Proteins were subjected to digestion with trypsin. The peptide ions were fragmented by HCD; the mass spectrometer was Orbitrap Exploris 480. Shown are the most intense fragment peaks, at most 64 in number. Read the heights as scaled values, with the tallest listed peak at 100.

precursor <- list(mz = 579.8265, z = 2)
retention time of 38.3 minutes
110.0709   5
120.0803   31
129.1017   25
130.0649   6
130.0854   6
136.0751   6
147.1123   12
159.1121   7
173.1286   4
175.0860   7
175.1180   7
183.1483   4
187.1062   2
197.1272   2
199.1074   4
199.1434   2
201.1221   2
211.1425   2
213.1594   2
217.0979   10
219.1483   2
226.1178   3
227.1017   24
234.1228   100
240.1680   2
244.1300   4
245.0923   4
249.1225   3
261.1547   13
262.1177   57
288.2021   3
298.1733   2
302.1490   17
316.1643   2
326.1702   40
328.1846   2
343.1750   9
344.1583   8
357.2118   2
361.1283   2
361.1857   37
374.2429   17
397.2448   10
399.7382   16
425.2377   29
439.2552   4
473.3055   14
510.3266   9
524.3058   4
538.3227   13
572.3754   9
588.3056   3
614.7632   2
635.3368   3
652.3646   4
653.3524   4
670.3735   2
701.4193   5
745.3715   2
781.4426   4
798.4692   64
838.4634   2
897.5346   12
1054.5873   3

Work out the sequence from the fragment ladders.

Precursor record: m/z 579.8265 | charge 2+ | neutral mass 1157.638 Da.

y-ion series, C-terminus onward, starting at 19.018 (water plus a proton):
y1 147.1123: +128.0945 = K
y2 261.1547: +114.0424 = N
y3 374.2429: +113.0882 = L/I
y4 473.3055: +99.0626 = V
y5 572.3754: +99.0699 = V
y6 701.4193: +129.0439 = E
y7 798.4692: +97.0499 = P
y8 897.5346: +99.0654 = V
What remains between the final y ion and the whole peptide (MH+)? 261.11 = a gap, perhaps F + N

b ions, from the N-terminus, starting at a proton (1.007):
b2 262.1177: +261.1104 = a gap, perhaps F + N
b3 361.1857: +99.0680 = V

That gives (261.1104 Da)VPEVVLNK; these steps do not settle the rest. I and L are not distinguished.

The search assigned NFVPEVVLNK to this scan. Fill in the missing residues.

NF weighs 261.111, for the gap of 261.1104.
Total: 1157.644 Da calculated, 1157.638 Da from the precursor.

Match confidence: 0.99
Peak identities: imm. F = 120.0803 | y1-H2O = 129.1017 | y1-NH3 = 130.0854 | y1 = 147.1123 | VP internal = 197.1272 | PE-CO internal = 199.1074 | VV internal = 199.1434 | VL internal = 213.1594 | PE internal = 227.1017 | a2 = 234.1228 | y2-NH3 = 244.1300 | b2-NH3 = 245.0923 | y2 = 261.1547 | b2 = 262.1177 | VPE internal = 326.1702 | EVV internal = 328.1846 | b3-H2O = 343.1750 | b3-NH3 = 344.1583 | y3-NH3 = 357.2118 | b3 = 361.1857 | y3 = 374.2429 | y7²⁺ = 399.7382 | VPEV internal = 425.2377 | y4 = 473.3055 | PEVVL internal = 538.3227 | y5 = 572.3754 | PEVVLN internal = 652.3646 | y6 = 701.4193 | y7-NH3 = 781.4426 | y7 = 798.4692 | y8 = 897.5346